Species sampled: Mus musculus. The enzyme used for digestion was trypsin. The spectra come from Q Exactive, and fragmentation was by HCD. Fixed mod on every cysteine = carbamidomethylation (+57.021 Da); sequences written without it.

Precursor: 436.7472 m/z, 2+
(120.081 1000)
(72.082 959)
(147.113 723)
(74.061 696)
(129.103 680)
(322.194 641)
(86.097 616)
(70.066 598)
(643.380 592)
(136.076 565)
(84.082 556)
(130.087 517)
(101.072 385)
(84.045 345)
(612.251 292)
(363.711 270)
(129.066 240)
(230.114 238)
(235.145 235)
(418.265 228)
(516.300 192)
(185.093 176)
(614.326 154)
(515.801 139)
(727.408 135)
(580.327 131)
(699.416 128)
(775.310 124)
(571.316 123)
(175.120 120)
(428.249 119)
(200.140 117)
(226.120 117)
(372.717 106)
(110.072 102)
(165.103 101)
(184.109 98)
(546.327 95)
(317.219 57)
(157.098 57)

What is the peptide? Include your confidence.
GATPQTGLK, probability 99%

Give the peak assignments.
mz,ion
70.066,imm. P
74.061,imm. T
84.045,imm. Q-NH3
84.082,imm. K-NH3
86.097,imm. L/I
101.072,a2
129.066,b2
129.103,y1-H2O
130.087,y1-NH3
147.113,y1
226.120,int PQ
230.114,b3
317.219,y3
322.194,y6^2
363.711,y7-H2O^2
372.717,y7^2
418.265,y4
546.327,y5
643.380,y6
727.408,y7-NH3

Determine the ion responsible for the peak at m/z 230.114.
m/z 230.114 is identified as b3, representing the first 3 residues (GAT), charge 1+.

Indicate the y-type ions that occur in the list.
y1, y3, y4, y5, y6 and y7.

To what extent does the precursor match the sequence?
Calc. m/z 436.7454, error +4.0 ppm.

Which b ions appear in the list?
b2 and b3.